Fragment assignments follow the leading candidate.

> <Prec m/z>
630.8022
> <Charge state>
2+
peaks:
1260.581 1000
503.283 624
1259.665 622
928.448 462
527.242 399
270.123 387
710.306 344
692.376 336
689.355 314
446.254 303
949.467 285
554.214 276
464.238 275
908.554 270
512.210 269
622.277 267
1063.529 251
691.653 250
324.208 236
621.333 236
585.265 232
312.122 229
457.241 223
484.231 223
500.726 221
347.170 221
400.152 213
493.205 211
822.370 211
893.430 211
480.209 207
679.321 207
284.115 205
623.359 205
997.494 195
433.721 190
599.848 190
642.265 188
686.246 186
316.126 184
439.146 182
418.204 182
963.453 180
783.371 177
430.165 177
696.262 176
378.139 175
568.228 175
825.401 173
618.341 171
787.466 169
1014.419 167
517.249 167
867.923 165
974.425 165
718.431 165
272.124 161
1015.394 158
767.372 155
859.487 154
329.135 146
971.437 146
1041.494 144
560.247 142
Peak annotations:
446.254	y4
503.283	y5
689.355	y6
316.126	b2
928.448	y8-NH3
464.238	y8-H2O^2
Assignment: EWQQWGGELK
Probability correct: 0.90
Alternative assignments: n/a
Modified residues: none
Elemental formula: C58H81N15O17
Monoisotopic mass: 1259.5935 Da
Mass error: -2.9 ppm
Share of listed intensity explained: 14%
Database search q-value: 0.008
Source protein: Nesprin-2 (Syne2, Q6ZWQ0)
Species: Mus musculus
Order taken from the database: E1-W2, G7-K10

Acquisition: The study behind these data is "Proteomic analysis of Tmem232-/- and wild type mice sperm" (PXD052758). The sample material stems from Mus musculus. Sample conditions: material: sperm from caudal epididymis; time: 8 weeks old; multiplexed genotypes: Tmem232 knockout and wild type. The digest was prepared with trypsin. Mass spectrometer used: timsTOF Pro. Charge deconvolution was applied to those fragments whose charge was readable.